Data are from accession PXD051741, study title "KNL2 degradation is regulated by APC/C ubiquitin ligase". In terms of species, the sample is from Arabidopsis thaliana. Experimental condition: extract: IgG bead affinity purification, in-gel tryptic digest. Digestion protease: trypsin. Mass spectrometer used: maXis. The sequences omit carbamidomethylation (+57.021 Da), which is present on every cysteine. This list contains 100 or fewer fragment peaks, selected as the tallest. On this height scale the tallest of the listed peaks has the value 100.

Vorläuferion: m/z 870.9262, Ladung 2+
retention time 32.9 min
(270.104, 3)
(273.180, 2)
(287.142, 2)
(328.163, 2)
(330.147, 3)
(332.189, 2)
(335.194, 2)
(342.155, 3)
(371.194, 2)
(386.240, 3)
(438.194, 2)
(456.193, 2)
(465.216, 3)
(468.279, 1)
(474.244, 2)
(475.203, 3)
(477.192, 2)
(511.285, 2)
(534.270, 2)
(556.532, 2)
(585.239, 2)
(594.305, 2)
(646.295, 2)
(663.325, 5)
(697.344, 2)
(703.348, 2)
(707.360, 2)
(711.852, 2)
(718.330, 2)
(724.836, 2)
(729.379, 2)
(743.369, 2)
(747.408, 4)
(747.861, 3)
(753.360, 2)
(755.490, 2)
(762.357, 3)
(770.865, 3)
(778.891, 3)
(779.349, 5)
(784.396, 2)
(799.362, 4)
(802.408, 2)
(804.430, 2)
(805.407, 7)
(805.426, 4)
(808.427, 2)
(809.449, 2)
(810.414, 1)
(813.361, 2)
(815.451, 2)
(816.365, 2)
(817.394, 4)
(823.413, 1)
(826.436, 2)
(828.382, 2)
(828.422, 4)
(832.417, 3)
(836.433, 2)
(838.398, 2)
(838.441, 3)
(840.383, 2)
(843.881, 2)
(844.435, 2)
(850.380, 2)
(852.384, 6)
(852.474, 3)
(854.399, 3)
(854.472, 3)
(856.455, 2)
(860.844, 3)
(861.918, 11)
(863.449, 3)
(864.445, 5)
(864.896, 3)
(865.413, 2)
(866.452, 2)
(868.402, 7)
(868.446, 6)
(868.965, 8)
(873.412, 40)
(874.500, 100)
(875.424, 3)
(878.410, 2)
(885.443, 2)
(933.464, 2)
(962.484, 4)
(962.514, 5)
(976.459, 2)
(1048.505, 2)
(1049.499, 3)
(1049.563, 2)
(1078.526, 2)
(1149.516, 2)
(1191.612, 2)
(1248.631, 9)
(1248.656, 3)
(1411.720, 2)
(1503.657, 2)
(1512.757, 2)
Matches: {"MPTYGTQVTVQTESAK": "99%"}
PTMs: none
Calculated monoisotopic mass: 1739.8400 Da
Bonds covered: 8 of 15
Order not fixed by the main ion series: T6-Q7, T9-V10, Q11-K16
Peak assignments:
663.325	y6
863.449	y8
962.514	y9
1191.612	y11
1248.631	y12
1411.720	y13
1512.757	y14
805.407	y15^2+
330.147	b3
779.349	b7
878.410	b8
1078.526	b10
646.295	y6-17
697.344	y13-18^2+
475.203	b4-18
861.918	parent-18^2+